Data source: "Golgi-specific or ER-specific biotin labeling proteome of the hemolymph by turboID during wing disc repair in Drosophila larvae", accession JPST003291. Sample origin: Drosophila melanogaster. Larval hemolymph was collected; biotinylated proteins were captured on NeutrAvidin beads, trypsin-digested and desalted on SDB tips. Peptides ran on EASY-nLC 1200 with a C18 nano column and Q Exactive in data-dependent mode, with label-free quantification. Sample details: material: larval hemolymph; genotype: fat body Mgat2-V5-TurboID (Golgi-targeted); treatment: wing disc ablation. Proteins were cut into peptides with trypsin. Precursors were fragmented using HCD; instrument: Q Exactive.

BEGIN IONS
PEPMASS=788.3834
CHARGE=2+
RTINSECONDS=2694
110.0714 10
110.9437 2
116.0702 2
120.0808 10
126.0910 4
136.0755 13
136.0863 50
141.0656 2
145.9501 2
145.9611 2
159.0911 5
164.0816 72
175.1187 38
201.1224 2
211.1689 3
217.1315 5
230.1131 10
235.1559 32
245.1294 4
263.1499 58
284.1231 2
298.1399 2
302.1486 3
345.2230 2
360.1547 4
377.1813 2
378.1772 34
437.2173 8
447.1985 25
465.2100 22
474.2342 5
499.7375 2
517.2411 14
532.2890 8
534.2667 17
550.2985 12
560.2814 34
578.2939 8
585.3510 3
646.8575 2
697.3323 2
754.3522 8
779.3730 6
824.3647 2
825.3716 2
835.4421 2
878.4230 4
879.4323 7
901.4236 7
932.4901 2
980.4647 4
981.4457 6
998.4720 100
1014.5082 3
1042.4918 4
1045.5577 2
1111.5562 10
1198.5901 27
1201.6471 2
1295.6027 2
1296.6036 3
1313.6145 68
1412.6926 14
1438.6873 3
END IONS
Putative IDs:
1. (+26)-HVDSLPFGYPFDR - 0.85
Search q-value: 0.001 | Species: Drosophila melanogaster | Order taken from the database: F11-D12
Fragment assignments:
ion	m/z
immonium H	110.07
immonium F	120.08
immonium Y	136.08
a1	136.09
b1	164.08
y1	175.12
internal-SL	201.12
internal-PF-28	217.13
a2	235.16
internal-PF	245.13
b2	263.15
internal-PFG	302.15
internal-PFD	360.15
b3	378.18
y3	437.22
b4-18	447.20
b4	465.21
y8(2+)	499.74
y4-17	517.24
y4	534.27
a5	550.30
b5-18	560.28
b5	578.29
y5	697.33
y6	754.35
parent-18(2+)	779.37
b8	879.43
y7	901.42
y8-18	980.46
y8-17	981.45
y8	998.47
a9	1014.51
b9	1042.49
y9	1111.56
y10	1198.59
y11-18	1295.60
y11-18+i	1296.60
y11	1313.61
y12	1412.69